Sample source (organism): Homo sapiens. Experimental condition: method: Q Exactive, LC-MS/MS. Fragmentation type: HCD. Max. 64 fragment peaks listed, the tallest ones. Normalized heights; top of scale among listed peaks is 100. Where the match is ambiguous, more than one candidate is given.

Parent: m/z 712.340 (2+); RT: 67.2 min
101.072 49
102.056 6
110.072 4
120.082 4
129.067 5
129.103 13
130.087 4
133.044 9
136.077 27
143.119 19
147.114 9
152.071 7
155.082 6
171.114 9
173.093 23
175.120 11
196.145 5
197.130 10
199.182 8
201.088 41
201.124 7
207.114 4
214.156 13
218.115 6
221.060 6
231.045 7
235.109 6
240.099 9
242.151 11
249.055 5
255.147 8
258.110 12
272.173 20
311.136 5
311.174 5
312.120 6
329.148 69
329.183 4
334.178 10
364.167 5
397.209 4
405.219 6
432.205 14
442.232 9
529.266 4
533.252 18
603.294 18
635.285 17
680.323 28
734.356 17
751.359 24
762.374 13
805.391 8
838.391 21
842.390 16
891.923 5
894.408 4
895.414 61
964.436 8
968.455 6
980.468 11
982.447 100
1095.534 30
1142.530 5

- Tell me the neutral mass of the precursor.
  Evaluating 2 × (m/z − 1.00728) gives 1422.665 Da.

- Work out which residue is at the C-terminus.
  R (arginine).

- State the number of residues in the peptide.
  It contains 13 residues.

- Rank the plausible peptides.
  AEQLSGSAFTC[Carbamidomethyl]PR
Estimated confidence: 0.99

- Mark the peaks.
  immonium Q 101.072
immonium E 102.056
immonium F 120.082
immonium C(cam) 133.044
a2 173.093
y1 175.120
b2 201.088
internal-LS 201.124
internal-QL-CO 214.156
internal-EQ-H2O 240.099
internal-QL 242.151
y2-NH3 255.147
internal-EQ 258.110
y2 272.173
b3-H2O 311.136
internal-QLS-H2O 311.174
b3-NH3 312.120
b3 329.148
internal-QLS 329.183
y3 432.205
b4 442.232
b5 529.266
y4 533.252
y11-H2O++ 603.294
y5 680.323
y6 751.359
y7 838.391
y8 895.414
y9-H2O 964.436
y9 982.447
y10 1095.534

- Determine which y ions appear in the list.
  y1, y2, y3, y4, y5, y6, y7, y8, y9 and y10.

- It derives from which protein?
  Homogentisate 1,2-dioxygenase (HGD, Q93099), residues 41 to 53.

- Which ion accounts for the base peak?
  Ion y9 is the peak at m/z 982.447: the last 9 residues (SGSAFTCPR), charge 1+.

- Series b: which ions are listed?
  b2, b3, b4 and b5.